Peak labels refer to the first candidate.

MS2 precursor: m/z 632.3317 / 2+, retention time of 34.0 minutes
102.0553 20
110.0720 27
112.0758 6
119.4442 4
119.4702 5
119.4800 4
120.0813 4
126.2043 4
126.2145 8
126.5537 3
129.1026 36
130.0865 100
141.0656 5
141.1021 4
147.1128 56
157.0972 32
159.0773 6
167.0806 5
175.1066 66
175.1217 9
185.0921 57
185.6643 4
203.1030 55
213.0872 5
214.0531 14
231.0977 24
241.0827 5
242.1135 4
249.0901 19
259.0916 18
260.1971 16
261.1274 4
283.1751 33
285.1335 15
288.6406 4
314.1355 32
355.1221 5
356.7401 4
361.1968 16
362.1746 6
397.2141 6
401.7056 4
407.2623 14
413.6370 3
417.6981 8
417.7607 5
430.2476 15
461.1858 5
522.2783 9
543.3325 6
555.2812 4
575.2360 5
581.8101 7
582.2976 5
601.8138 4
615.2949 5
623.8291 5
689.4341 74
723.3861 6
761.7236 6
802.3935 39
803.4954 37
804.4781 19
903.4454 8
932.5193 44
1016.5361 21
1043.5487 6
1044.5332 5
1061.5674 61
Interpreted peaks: [(147.11, "y1 +K"), (260.20, "y2 +I"), (407.26, "y3 +F"), (689.43, "y5 +PK[+57.0215]"), (932.52, "y7 +EN"), (1061.57, "y8 +E"), (581.81, "y9^2 +T"), (203.10, "b2 +TT"), (461.19, "b4 +EE"), (575.24, "b5 +N"), (129.10, "y1-H2O"), (130.09, "y1-NH3"), (1043.55, "y8-H2O"), (1044.53, "y8-NH3"), (522.28, "y8-H2O^2"), (185.09, "b2-H2O"), (314.14, "b3-H2O"), (175.11, "a2"), (213.09, "TE-H2O internal"), (231.10, "TE internal"), (241.08, "EE-H2O internal"), (259.09, "EE internal"), (283.18, "PK[+57.0215] internal"), (430.25, "PK[+57.0215]F internal"), (543.33, "PK[+57.0215]FI internal"), (102.06, "Imm-E"), (120.08, "Imm-F")]
Suggested sequence: TTEENPK[+57.0215]FIK, probability 75%
Measured neutral mass: 1262.649 Da

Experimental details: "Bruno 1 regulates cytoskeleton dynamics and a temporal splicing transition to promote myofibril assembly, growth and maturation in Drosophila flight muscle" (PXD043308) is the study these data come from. The sample was sourced from Drosophila melanogaster. Experimental condition: material: flight muscle. Digest: trypsin. Peptides were fragmented with HCD and the spectra were recorded on Q Exactive HF.